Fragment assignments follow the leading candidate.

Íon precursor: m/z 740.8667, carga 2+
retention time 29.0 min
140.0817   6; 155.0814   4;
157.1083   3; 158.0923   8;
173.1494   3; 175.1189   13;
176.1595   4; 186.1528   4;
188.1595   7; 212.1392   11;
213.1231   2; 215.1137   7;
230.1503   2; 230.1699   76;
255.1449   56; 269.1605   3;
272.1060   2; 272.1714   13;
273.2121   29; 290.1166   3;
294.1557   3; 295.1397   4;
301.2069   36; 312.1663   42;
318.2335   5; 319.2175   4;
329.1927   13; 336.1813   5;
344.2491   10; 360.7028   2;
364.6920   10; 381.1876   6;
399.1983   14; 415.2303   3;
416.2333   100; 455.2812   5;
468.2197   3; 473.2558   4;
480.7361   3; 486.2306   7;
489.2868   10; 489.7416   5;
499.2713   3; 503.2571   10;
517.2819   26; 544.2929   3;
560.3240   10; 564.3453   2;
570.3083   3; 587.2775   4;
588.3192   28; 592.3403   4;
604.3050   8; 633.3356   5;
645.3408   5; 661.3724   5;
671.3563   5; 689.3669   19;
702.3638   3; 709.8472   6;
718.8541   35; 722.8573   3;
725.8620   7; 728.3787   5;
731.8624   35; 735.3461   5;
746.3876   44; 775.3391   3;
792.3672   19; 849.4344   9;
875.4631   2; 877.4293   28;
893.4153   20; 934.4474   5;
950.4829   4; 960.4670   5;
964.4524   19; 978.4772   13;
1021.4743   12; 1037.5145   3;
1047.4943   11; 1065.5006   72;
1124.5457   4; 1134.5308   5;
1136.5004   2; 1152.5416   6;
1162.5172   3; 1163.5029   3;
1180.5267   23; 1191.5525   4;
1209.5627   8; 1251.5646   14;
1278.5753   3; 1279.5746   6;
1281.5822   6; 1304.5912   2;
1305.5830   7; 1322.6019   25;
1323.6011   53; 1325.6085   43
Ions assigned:
  175.12 y1
  272.17 y2
  329.19 y3
  503.26 y5
  604.31 y6
  735.35 y7
  792.37 y8
  893.42 y9
  964.45 y10
  1180.53 y12
  301.21 b1
  416.23 b2
  517.28 b3
  588.32 b4
  689.37 b5
  746.39 b6
  877.43 b7
  978.48 b8
  1065.50 b9
  1152.54 b10
  1209.56 b11
  157.11 y1-H2O
  158.09 y1-NH3
  255.14 y2-NH3
  312.17 y3-NH3
  399.20 y4-NH3
  486.23 y5-NH3
  587.28 y6-NH3
  775.34 y8-NH3
  1162.52 y12-H2O
  1163.50 y12-NH3
  499.27 b3-H2O
  570.31 b4-H2O
  671.36 b5-H2O
  728.38 b6-H2O
  960.47 b8-H2O
  1047.49 b9-H2O
  1134.53 b10-H2O
  1191.55 b11-H2O
  273.21 a1
  489.29 a3
  560.32 a4
  661.37 a5
  849.43 a7
  950.48 a8
  1037.51 a9
  1124.55 a10
  731.86 precursor-H2O++
  155.08 internal-GP
  272.11 internal-TGM-H2O
  290.12 internal-TGM
  230.17 intact tag
First choice: (tmt)-ADTATGMTSSGPR
Confidence in the match: 0.99
Next best: none
Mods: a TMT 6/10/11-plex tag on the N-terminus | Chemical formula: C56[13C]4H102N17[15N]O23S | Precursor mass error: -0.1 ppm | Share of listed intensity explained: 71% | Backbone bonds with an ion: 12 of 12 | Protein's organism: Drosophila melanogaster | Neutral mass: 1479.719 Da

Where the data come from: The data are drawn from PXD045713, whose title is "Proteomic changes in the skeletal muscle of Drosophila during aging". Sample: Drosophila melanogaster. Sample details: run type: fraction series; strain: w1118; material: thorax (skeletal muscle), male; mixed conditions: age 1 week and 8 weeks; fraction: 5. Proteins were proteolysed with trypsin. The peptide ions were fragmented by HCD; the mass spectrometer was Orbitrap Fusion.